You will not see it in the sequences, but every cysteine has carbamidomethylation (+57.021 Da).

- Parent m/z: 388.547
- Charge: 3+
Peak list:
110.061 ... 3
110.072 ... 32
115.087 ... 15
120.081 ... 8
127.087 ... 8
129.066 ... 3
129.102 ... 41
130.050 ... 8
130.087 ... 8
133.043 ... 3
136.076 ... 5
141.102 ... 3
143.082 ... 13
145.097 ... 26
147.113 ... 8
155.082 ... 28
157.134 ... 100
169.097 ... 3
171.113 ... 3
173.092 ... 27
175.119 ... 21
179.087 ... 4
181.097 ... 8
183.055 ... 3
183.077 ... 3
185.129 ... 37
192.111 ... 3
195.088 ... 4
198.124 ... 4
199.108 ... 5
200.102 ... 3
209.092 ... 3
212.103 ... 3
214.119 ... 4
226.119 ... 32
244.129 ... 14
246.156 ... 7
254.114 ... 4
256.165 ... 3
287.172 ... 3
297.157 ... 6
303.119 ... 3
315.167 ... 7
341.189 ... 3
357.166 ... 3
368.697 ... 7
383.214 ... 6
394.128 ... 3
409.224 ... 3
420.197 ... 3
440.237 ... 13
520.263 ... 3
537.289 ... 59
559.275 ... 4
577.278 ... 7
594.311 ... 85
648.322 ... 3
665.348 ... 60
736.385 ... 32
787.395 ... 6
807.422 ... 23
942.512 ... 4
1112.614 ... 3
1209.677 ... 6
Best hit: ALATAAAGPGHAR
Probability correct: 0.99
Modified residues: none | Molecular formula: C49H82N18O15 | Backbone bonds with an ion: 11 of 12 | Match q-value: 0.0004
Peak annotations: 110.072 = H immonium | 115.087 = int AA-CO | 127.087 = int GP-CO | 129.066 = int AG | 143.082 = int AA | 145.097 = int AT-CO | 155.082 = int GP | 157.134 = a2 | 173.092 = int AT | 175.119 = y1 | 185.129 = b2 | 192.111 = y3 2+ | 195.088 = int GH | 200.102 = int AAG | 212.103 = int GPG | 214.119 = int AAA | 226.119 = int AGP | 244.129 = int ATA | 246.156 = y2 | 256.165 = b3 | 297.157 = int AAGP | 315.167 = int ATAA | 368.697 = y8 2+ | 383.214 = y3 | 440.237 = y4 | 520.263 = y5-NH3 | 537.289 = y5 | 594.311 = y6 | 648.322 = y7-NH3 | 665.348 = y7 | 736.385 = y8 | 807.422 = y9

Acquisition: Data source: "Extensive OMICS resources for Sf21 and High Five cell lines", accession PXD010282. The study's record names Spodoptera frugiperda and Trichoplusia ni. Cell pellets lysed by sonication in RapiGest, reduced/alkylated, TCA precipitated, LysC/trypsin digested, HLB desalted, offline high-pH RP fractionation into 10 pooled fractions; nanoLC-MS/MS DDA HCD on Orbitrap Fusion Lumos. Sample details: strain: Sf21; material: cells; extract: tryptic peptides, high pH reversed-phase prefractionated; method: MaxQuant Andromeda peak list, HCD FTMS. Digestion was done with trypsin. Processing: isotope clusters collapsed and converted to charge 1; other peaks left as measured.